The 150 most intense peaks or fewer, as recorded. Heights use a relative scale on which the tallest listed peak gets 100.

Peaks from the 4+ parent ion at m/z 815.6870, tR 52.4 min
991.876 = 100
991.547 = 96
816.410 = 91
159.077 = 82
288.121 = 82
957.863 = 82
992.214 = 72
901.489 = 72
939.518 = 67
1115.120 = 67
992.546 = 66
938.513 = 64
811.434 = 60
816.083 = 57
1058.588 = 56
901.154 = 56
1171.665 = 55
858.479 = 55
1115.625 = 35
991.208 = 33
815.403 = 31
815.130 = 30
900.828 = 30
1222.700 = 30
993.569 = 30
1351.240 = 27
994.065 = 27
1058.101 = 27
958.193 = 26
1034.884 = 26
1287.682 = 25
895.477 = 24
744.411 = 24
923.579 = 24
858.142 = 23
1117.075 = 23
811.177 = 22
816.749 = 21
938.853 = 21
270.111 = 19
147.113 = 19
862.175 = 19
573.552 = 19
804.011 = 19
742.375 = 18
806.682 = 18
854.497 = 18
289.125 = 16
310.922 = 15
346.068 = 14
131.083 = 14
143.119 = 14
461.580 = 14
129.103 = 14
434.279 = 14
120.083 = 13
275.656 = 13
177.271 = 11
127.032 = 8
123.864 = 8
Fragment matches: y1 +K = 147.113 | y18^2 = 993.569 | y24^3 = 900.828 | y25^3 +I = 938.513 | y27^3 +TG = 991.208 | b2 +TG = 159.077 | b3 +E = 288.121 | y1-H2O = 129.103 | b3-H2O = 270.111 | a2 = 131.083 | parent-NH3^4 = 811.177 | immonium F = 120.083 | b3+i = 289.125 | parent-NH3^4+i = 811.434 | y24^3+i = 901.154 | y24^3+2i = 901.489 | y25^3+i = 938.853 | y27^3+i = 991.547 | y27^3+2i = 991.876 | y27^3+3i = 992.214 | y18^2+i = 994.065
Match: TGETGIEETILEGHLGVTKELLAFQTSEKK with an M+1 precursor, 0.60
Precursor neutral mass: 3258.719 Da (M+1 peak)

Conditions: Species of origin: Homo sapiens. Enzymatic digestion was performed using trypsin. Fragmentation was done with HCD.